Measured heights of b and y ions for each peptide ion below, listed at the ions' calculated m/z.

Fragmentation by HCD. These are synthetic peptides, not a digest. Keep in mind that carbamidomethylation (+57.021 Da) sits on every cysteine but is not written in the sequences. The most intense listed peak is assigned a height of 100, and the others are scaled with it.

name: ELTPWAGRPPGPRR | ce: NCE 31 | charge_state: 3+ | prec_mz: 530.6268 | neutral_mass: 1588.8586
#m/z, Intensität, Zuordnung
175.12, 17, y1
243.13, 20, b2
340.20, 2, y6++
344.18, 4, b3
446.76, 11, y8++
482.28, 27, y9++
575.32, 29, y10++
581.80, 5, b11++
623.85, 100, y11++
674.37, 23, y12++
679.40, 3, y6

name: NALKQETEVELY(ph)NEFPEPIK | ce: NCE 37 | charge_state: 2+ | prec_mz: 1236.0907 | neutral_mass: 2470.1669
#m/z, Intensität, Zuordnung
147.11, 17, y1
186.09, 51, b2
260.20, 8, y2
299.17, 55, b3
357.25, 100, y3
427.27, 4, b4
486.29, 6, y4
555.32, 19, b5
583.34, 87, y5
684.37, 9, b6
730.41, 35, y6
785.42, 6, b7
859.46, 9, y7
871.39, 5, b14++
973.50, 15, y8
1013.53, 7, b9
1142.57, 11, b10
1216.53, 10, y9
1329.61, 10, y10
1557.72, 6, y12

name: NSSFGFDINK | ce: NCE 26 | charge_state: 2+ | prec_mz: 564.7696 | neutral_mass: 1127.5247
#m/z, Intensität, Zuordnung
147.11, 6, y1
202.08, 71, b2
261.16, 17, y2
289.11, 9, b3
374.24, 9, y3
420.72, 11, y7++
464.23, 3, y8++
489.27, 15, y4
493.20, 2, b5
507.75, 5, y9++
636.34, 16, y5
693.36, 89, y6
755.30, 2, b7
840.43, 81, y7
927.46, 100, y8
1014.49, 10, y9

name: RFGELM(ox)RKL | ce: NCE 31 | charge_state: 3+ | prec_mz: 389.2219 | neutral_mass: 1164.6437
#m/z, Intensität, Zuordnung
132.10, 7, y1
260.20, 6, y2
282.17, 5, y4++
304.18, 17, b2
338.71, 5, y5++
361.20, 62, b3
416.30, 14, y3
431.74, 2, y7++
453.73, 5, b7++
490.24, 100, b4
517.78, 5, b8++
563.33, 16, y4
603.32, 11, b5
676.42, 2, y5

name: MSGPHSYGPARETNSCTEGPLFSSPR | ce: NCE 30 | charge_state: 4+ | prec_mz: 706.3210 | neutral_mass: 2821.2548
#m/z, Intensität, Zuordnung
175.12, 3, y1
219.08, 1, b2
272.17, 8, y2
297.16, 3, y5++
359.20, 16, y3
402.22, 33, y7++
430.73, 11, y8++
446.24, 69, y4
495.89, 5, b14+++
510.21, 7, b5
524.90, 8, b15+++
571.26, 1, b11++
593.30, 100, y5
597.24, 5, b6
669.31, 3, y12++
673.95, 1, b19+++
686.31, 5, b13++
706.39, 41, y6
743.33, 24, b14++
760.31, 5, b7
786.85, 29, b15++
803.44, 49, y7
817.33, 4, b8
860.46, 54, y8
866.86, 20, b16++
917.39, 14, b17++
981.91, 21, b18++
989.51, 16, y9
1010.42, 58, b19++
1090.55, 7, y10
1115.49, 8, b21++

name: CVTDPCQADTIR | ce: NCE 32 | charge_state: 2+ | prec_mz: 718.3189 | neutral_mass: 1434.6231
#m/z, Intensität, Zuordnung
175.12, 9, y1
260.11, 28, b2
288.20, 2, y2
361.15, 11, b3
389.25, 10, y3
476.18, 9, b4
480.73, 20, y8++
504.28, 6, y4
538.25, 2, y9++
575.31, 6, y5
703.37, 6, y6
863.40, 5, y7
960.46, 100, y8
1075.48, 15, y9
1176.53, 34, y10

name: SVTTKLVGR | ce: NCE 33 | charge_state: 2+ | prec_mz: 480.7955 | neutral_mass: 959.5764
#m/z, Intensität, Zuordnung
175.12, 20, y1
187.11, 39, b2
232.14, 9, y2
286.70, 11, y5++
288.16, 7, b3
331.21, 21, y3
337.22, 11, y6++
387.75, 49, y7++
437.28, 8, y8++
444.29, 51, y4
572.39, 34, y5
630.38, 3, b6
673.44, 52, y6
774.48, 100, y7

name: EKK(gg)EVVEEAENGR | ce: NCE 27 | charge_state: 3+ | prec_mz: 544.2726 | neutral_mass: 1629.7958
#m/z, Intensität, Zuordnung
175.12, 4, y1
232.14, 9, y2
273.64, 6, y5++
346.18, 30, y3
364.70, 4, b5++
402.68, 7, y7++
414.23, 8, b6++
452.21, 5, y8++
475.23, 56, y4
478.76, 9, b7++
543.28, 7, b8++
546.26, 82, y5
578.80, 4, b9++
629.33, 9, b4
675.31, 82, y6
687.34, 5, y11++
728.39, 33, b5
751.38, 2, y12++
804.35, 100, y7
827.46, 23, b6
903.42, 15, y8
956.50, 9, b7
1085.55, 4, b8

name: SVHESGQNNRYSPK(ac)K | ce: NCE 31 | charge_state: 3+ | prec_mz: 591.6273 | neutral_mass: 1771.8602
#m/z, Intensität, Zuordnung
147.11, 17, y1
159.11, 33, y2++
187.11, 6, b2
317.22, 6, y2
324.17, 25, b3
414.27, 19, y3
453.21, 11, b4
501.30, 6, y4
540.24, 3, b5
555.26, 3, b10++
617.32, 14, y10++
660.84, 61, y11++
664.37, 3, y5
680.31, 11, b12++
725.36, 100, y12++
793.89, 64, y13++
813.88, 8, b14++
1320.67, 3, y11

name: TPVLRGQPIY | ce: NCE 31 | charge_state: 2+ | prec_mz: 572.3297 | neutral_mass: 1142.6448
#m/z, Intensität, Zuordnung
182.08, 24, y1
199.11, 16, b2
295.17, 4, y2
298.18, 8, b3
376.72, 66, b7++
392.22, 26, y3
411.26, 11, b4
425.25, 61, b8++
473.28, 3, y8++
481.79, 16, b9++
521.81, 8, y9++
567.36, 4, b5
624.38, 3, b6
733.40, 6, y6
752.44, 100, b7
846.48, 13, y7
945.55, 16, y8
962.58, 14, b9
1042.60, 4, y9

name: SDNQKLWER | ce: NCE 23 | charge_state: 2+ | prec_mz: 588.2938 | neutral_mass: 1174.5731
#m/z, Intensität, Zuordnung
175.12, 22, y1
203.07, 5, b2
304.16, 14, y2
317.11, 6, b3
430.24, 4, y6++
445.17, 16, b4
487.26, 100, y7++
490.24, 43, y3
544.78, 11, y8++
573.26, 8, b5
603.32, 59, y4
686.35, 21, b6
731.42, 32, y5
859.48, 10, y6
872.43, 7, b7
973.52, 6, y7
1001.47, 13, b8

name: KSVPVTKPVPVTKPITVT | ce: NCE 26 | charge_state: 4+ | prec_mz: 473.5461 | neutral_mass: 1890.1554
#m/z, Intensität, Zuordnung
120.07, 100, y1
216.13, 3, b2
219.13, 7, y2
315.20, 8, b3
419.26, 6, b8++
468.80, 23, b9++
511.32, 4, b5
517.32, 3, b10++
524.67, 9, b15+++
558.35, 30, b16+++
566.86, 4, b11++
591.37, 19, b17+++
612.37, 4, b6
617.38, 5, b12++
681.43, 9, b13++
729.96, 6, b14++
740.47, 5, b7
759.46, 5, y7
786.50, 8, b15++
837.02, 4, b16++
837.52, 6, b8
936.59, 6, b9